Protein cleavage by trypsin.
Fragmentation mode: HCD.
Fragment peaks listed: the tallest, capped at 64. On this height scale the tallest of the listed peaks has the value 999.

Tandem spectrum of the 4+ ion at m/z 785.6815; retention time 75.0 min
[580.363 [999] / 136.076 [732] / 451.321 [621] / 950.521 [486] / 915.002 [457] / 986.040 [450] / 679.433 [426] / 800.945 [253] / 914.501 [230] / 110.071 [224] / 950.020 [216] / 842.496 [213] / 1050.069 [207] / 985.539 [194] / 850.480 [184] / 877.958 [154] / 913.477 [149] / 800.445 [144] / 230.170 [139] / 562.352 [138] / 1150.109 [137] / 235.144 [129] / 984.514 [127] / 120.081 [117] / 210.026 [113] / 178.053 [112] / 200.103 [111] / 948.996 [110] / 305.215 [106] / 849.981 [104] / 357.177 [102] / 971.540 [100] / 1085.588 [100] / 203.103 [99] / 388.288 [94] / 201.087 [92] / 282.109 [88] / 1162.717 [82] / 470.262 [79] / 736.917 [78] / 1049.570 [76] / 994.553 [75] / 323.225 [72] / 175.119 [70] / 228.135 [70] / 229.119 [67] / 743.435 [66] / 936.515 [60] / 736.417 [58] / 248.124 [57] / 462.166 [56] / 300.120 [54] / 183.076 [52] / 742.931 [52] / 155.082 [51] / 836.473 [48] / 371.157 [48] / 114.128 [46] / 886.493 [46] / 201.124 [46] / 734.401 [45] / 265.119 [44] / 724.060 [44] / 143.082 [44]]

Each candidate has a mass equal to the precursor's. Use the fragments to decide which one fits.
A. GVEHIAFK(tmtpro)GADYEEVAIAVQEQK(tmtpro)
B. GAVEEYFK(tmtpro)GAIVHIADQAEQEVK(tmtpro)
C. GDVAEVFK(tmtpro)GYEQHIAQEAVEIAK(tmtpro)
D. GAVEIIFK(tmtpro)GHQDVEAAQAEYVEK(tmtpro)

Selected: D, GAVEIIFK(tmtpro)GHQDVEAAQAEYVEK(tmtpro).

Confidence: 99%
Fragment annotation: 110.071 [imm(H)], 120.081 [imm(F)], 136.076 [imm(Y)], 143.082 [int. AA], 183.076 [int. EA-H2O], 200.103 [int. AQ], 201.087 [int. EA], 201.124 [int. VE-CO], 228.135 [b(3)], 229.119 [int. VE], 305.215 [cleaved tag], 357.177 [b(4)], 451.321 [y(1)], 470.262 [b(5)], 562.352 [y(2)-H2O], 580.363 [y(2)], 679.433 [y(3)], 742.931 [b(11)^2+], 743.435 [b(11)^2+ 13C], 800.445 [b(12)^2+], 800.945 [b(12)^2+ 13C], 842.496 [y(4)], 849.981 [b(13)^2+], 850.480 [b(13)^2+ 13C], 914.501 [b(14)^2+], 915.002 [b(14)^2+ 13C], 950.020 [b(15)^2+], 950.521 [b(15)^2+ 13C], 971.540 [y(5)], 985.539 [b(16)^2+], 986.040 [b(16)^2+ 13C], 1049.570 [b(17)^2+], 1162.717 [b(8)]